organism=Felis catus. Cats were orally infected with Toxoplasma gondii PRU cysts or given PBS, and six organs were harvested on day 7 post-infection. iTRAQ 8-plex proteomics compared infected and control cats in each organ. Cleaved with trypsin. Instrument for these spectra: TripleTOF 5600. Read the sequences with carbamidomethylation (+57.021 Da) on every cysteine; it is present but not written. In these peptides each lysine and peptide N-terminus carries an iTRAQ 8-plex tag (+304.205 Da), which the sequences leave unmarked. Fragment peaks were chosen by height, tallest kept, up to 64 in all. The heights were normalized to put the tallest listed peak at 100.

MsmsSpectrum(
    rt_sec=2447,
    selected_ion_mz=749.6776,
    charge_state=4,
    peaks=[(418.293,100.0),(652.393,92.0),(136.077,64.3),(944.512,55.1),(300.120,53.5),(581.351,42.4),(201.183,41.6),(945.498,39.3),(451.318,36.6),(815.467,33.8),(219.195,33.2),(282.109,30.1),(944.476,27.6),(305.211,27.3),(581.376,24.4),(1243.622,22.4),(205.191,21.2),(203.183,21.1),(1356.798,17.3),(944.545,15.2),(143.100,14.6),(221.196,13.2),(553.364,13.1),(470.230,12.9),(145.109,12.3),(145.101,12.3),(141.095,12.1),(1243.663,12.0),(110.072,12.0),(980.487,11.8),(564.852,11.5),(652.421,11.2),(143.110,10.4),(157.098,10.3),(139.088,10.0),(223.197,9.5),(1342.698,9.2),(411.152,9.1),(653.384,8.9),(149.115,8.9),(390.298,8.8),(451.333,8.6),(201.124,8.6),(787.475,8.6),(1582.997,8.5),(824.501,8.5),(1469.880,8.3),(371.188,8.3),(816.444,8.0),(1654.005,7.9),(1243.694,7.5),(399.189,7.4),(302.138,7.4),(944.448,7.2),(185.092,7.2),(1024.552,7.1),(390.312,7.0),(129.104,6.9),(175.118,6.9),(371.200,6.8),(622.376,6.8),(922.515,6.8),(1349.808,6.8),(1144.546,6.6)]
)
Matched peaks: 451.318 [y1 +K], 564.852 [y4^2 +NMK], 622.376 [y5^2 +D], 1356.798 [y6 +L], 1469.880 [y7 +L], 1582.997 [y8 +L], 1654.005 [y9 +A], 418.293 [b1 +L], 581.351 [b2 +Y], 652.393 [b3 +A], 815.467 [b4 +Y], 944.512 [b5 +E], 1243.622 [b8 +PSD], 1342.698 [b9 +V], 390.298 [a1], 553.364 [a2], 157.098 [int(PS-CO)], 185.092 [int(PS)], 282.109 [int(PSD-H2O)], 300.120 [int(PSD)], 399.189 [int(PSDV)], 136.077 [Y immonium], 305.211 [tag ion]
Putative peptide: LYAYEPSDVALLLDNMKK (confidence 0.99)
Precursor error: -1.8 ppm
Protein match: Anterior gradient 2, protein disulphide isomerase family member (AGR2, A0ABI7W0Y4)
Taxon: Felis catus
Residues the ladder does not order: P6-D8, N15-K17